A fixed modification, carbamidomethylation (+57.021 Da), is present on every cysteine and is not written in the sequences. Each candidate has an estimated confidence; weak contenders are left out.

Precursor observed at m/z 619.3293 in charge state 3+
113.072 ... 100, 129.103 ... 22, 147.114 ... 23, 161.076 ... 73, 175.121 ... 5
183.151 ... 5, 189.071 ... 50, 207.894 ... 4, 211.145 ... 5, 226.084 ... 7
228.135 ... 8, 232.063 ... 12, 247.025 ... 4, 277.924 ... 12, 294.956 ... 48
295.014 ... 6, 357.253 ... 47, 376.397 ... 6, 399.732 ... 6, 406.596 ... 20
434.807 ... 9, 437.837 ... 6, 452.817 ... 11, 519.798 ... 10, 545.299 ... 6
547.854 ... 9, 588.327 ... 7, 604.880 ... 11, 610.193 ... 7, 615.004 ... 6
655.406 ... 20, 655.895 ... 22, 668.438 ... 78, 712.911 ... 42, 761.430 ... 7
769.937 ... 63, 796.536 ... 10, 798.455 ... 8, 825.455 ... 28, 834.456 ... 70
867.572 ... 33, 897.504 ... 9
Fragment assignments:
y(1) +K: 147.11
y(3) +PI: 357.25
y(6) +PTL: 668.44
y(7) +K: 796.54
y(8) +A: 867.57
y(10)++ +NL: 547.85
y(11)++ +N: 604.88
y(12)++ +T: 655.41
y(13)++ +D: 712.91
y(14)++ +N: 769.94
y(15)++ +E: 834.46
b(2) +GM: 189.07
y(1)-H2O: 129.10
y(14)-NH3++: 761.43
y(15)-H2O++: 825.46
a(2): 161.08
int. LP-CO: 183.15
int. LP: 211.15
int. NL: 228.14
Proposed sequence: GMENDTNNLAKPTLPIK
Confidence: very strong
Calculated mass: 1854.9509 Da
Bond coverage: 11 of 16
Protein match: Proteinase-activated receptor 3 (F2RL2, O00254)
Protein's organism: Homo sapiens
Residues whose order the peaks leave open: G1-M2, N8-L9, P12-L14, P15-I16

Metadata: The sample under study is from Homo sapiens. Acquired with HCD fragmentation.